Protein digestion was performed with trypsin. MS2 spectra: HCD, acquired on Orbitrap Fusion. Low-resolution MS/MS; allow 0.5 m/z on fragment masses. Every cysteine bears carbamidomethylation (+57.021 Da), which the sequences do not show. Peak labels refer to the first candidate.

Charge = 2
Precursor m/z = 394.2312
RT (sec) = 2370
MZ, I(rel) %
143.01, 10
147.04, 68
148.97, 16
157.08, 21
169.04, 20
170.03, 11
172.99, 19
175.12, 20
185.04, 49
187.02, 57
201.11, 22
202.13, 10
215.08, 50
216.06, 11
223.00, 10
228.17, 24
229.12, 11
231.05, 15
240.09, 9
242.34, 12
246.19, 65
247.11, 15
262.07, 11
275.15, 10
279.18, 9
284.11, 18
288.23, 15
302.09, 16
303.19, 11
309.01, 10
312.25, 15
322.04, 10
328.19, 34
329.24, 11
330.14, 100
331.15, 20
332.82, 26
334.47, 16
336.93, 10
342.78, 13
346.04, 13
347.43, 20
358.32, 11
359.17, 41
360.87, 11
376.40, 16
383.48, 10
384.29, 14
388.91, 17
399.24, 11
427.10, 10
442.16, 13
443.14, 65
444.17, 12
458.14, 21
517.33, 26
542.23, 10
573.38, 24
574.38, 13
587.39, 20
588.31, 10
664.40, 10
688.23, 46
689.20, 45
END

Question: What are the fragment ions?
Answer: [(147.04, "y1"), (246.19, "y2"), (359.17, "y3"), (458.14, "y4"), (573.38, "y5"), (688.23, "y6"), (215.08, "b2"), (330.14, "b3"), (542.23, "b5"), (228.17, "y2-H2O"), (187.02, "a2"), (302.09, "a3")]

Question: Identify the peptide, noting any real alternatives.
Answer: VDDVLVK - high